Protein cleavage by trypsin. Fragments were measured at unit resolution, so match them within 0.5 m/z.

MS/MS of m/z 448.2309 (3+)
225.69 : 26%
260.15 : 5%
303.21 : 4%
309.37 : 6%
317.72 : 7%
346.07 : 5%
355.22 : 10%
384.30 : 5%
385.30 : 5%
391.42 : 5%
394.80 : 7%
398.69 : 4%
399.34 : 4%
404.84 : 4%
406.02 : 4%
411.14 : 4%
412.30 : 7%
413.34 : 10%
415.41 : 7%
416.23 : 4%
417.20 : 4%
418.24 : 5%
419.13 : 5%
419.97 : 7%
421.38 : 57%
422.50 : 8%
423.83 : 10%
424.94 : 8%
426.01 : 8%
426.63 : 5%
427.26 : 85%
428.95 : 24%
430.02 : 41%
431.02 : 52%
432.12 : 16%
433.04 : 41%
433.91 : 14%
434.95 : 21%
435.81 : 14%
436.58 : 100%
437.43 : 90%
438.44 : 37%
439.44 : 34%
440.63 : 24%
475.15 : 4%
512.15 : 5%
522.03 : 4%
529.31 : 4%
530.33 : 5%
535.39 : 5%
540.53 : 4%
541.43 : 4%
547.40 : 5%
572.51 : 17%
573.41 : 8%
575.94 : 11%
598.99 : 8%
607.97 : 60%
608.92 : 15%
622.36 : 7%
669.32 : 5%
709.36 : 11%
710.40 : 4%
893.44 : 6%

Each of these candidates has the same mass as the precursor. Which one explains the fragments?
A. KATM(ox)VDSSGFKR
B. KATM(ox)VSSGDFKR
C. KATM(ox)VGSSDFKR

Option B: KATM(ox)VSSGDFKR.

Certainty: near certain, 99%
Annotated peaks: 225.69 y3 2+, 303.21 y2, 317.72 b6 2+, 355.22 y6 2+, 398.69 y7 2+, 529.31 b5-H2O, 572.51 y10 2+, 575.94 b11-H2O 2+, 607.97 y11 2+, 622.36 y5, 709.36 y6, 710.40 y6 isotope, 893.44 b9